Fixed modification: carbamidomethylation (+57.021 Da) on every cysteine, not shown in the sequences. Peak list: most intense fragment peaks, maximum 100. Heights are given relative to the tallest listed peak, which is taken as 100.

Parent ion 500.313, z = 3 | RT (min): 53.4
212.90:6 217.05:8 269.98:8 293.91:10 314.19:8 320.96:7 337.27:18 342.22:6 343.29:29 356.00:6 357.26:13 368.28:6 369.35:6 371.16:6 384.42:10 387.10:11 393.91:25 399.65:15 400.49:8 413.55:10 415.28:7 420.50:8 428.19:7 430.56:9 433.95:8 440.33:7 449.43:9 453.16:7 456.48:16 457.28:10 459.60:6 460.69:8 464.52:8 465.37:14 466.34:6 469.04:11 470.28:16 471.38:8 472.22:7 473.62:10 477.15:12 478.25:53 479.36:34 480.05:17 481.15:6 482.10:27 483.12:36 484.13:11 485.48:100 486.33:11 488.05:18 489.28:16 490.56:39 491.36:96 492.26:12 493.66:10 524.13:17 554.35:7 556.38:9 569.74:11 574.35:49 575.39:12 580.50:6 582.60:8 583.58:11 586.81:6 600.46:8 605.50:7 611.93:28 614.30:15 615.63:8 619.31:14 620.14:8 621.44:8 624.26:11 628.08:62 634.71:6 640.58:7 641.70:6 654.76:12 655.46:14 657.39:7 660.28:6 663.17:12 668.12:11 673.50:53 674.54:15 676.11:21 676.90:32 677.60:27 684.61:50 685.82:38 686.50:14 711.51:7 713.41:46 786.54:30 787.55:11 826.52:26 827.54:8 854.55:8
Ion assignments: y6++ = 337.27, y3-H2O = 343.29, b6++ = 357.26, y7++ = 393.91, y5-H2O = 556.38, y5 = 574.35, y5 13C = 575.39, b5 = 614.30, y11++ = 628.08, y6 = 673.50, y6 13C = 674.54, b12++ = 676.90, y12++ = 684.61, b6 = 713.41, y7 = 786.54, y7 13C = 787.55, b7 = 826.52, b7 13C = 827.54
Sequence: MLNRVVLVGRLTK
Match confidence: 0.99
Modified residues: none
Formula: C66H123N21O16S
Calculated monoisotopic mass: 1497.9177 Da
Matched intensity: 30%
Taxon: Bacillus subtilis

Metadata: The sample is from Bacillus subtilis subsp. subtilis str. 168. Protease for the digest: trypsin. The spectra were recorded with CID fragmentation. Fragment masses are of low resolution, good to about 0.5 m/z.